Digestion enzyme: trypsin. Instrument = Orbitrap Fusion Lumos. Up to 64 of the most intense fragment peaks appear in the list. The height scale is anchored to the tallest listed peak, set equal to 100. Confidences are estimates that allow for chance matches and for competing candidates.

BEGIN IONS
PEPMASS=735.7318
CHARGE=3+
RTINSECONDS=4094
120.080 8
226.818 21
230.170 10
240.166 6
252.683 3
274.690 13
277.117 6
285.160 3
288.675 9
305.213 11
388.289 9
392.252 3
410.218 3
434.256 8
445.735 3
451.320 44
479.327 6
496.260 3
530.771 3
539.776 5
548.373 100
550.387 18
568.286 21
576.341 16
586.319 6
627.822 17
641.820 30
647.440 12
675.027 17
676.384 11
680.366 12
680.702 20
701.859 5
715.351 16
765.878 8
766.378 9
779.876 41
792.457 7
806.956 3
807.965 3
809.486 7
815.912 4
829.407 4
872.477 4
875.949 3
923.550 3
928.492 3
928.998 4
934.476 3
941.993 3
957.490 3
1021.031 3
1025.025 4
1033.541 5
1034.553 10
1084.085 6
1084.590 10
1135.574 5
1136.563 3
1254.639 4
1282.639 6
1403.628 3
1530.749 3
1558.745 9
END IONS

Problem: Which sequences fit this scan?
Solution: (+304.21)-RN(+0.98)GGEATSGFFEVPK(+304.21) (0.99)

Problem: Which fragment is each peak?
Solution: [(548.373, "y2"), (451.320, "y1"), (779.876, "b12 2+"), (641.820, "b10 2+"), (568.286, "b9 2+"), (576.341, "b2"), (715.351, "b11 2+"), (274.690, "y2 2+"), (647.440, "y3"), (305.213, "intact tag"), (1558.745, "b12"), (288.675, "b2 2+"), (120.080, "imm(F)"), (1282.639, "b10"), (277.117, "int FE"), (539.776, "b8 2+"), (1135.574, "b9"), (1254.639, "a10"), (829.407, "b13 2+"), (530.771, "b8-H2O 2+"), (496.260, "b7 2+"), (923.550, "y5"), (445.735, "b6 2+"), (410.218, "b5 2+"), (1530.749, "a12")]